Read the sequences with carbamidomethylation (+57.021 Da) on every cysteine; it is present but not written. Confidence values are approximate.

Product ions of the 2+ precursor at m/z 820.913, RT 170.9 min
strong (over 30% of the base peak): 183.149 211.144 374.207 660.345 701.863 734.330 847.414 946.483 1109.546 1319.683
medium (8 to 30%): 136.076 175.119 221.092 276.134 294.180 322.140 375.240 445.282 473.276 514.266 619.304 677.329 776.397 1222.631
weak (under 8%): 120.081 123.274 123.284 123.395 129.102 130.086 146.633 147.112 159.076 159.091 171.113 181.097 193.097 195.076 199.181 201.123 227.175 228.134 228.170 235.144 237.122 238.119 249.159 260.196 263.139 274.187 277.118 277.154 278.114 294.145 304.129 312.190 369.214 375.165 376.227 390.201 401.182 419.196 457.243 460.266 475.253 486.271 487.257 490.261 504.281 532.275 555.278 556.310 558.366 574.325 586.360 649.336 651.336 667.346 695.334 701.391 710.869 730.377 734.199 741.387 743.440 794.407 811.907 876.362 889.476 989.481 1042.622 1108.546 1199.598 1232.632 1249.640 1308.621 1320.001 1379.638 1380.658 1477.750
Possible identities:
1. YGTPLYVLDEDTVR	secure, 99%
Elemental formula: C74H113N17O25 | Theoretical neutral mass: 1639.8094 Da | Matched intensity: 85% | Backbone bonds with an ion: 12 of 13 | Order not shown by the fragments: D11-T12
Peak annotations: immonium Y (136.08), internal-GT (159.08), y1 (175.12), internal-PL-CO (183.15), a2 (193.10), internal-TV (201.12), internal-PL (211.14), b2 (221.09), internal-YV-CO (235.14), internal-LY-CO (249.16), internal-YV (263.14), y2 (274.19), internal-LY (277.15), a3 (294.15), internal-TPL-H2O (294.18), b3-H2O (304.13), internal-TPL (312.19), b3 (322.14), internal-GTPL (369.21), internal-PLY (374.21), b4-H2O (401.18), b4 (419.20), internal-PLYV (473.28), internal-TPLY (475.25), y4 (490.26), a5 (504.28), b5-H2O (514.27), b5 (532.28), y9 2+ (555.28), internal-PLYVL (586.36), y5 (619.30), y11-H2O 2+ (651.34), y11 2+ (660.35), a6 (667.35), b6-H2O (677.33), b6 (695.33), y12-H2O 2+ (701.86), y12 2+ (710.87), y13-H2O 2+ (730.38), y6 (734.33), b7-H2O (776.40), b7 (794.41), precursor-H2O 2+ (811.91), y7 (847.41), b8-H2O (889.48), y8 (946.48), y9 (1109.55), y10 (1222.63), y11 (1319.68), y13 (1477.75)

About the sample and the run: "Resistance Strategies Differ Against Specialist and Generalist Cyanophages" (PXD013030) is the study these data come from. Sample conditions: organism: Synechococcus; treatment: cyanophage infection. The digesting enzyme was trypsin. Fragmentation by HCD; spectra measured on Q Exactive.